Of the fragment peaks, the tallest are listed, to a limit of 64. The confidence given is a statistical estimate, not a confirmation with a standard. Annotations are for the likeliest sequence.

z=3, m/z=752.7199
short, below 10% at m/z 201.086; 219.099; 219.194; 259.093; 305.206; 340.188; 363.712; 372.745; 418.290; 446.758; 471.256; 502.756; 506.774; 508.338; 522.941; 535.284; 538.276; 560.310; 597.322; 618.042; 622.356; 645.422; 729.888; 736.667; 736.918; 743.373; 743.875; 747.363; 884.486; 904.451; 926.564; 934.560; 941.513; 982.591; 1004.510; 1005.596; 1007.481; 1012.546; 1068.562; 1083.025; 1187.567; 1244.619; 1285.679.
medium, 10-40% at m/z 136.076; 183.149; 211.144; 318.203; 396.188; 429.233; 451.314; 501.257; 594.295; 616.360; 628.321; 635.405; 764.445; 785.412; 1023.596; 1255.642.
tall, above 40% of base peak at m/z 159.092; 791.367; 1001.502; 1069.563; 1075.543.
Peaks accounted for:
791.367: y6
396.188: y6 2+
904.451: y7 +L
1001.502: y8 +P
501.257: y8 2+
1187.567: y9 +W
594.295: y9 2+
1244.619: y10 +G
622.356: b3 +(itraq8)-GM(ox)L
785.412: b4 +Y
884.486: b5 +V
941.513: b6 +G
1012.546: b7 +A
1069.563: b8 +G
1255.642: b9 +W
183.149: int. PL-CO
211.144: int. PL
136.076: Imm-Y
159.092: Imm-W
What it could be:
1. (itraq8)-GM(ox)LYVGAGWPLPDEFQR | 99%
Chemical formula: C97[13C]7H154N25[15N]O28S; Intensity explained: 50%; Bonds covered: 9 of 16; Protein: Biotin carboxylase C-terminal domain-containing protein (PTTT1_LOCUS35139, A0A8J9SAT3); Organism: Phaeodactylum tricornutum; Precursor neutral mass: 2255.138 Da; Stretches of unproven order: G1-L3, P12-R17

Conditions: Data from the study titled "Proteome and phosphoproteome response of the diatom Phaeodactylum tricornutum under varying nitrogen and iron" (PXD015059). The sample was taken from Phaeodactylum tricornutum. The enzyme used for digestion was trypsin. Instrument = LTQ Orbitrap Velos.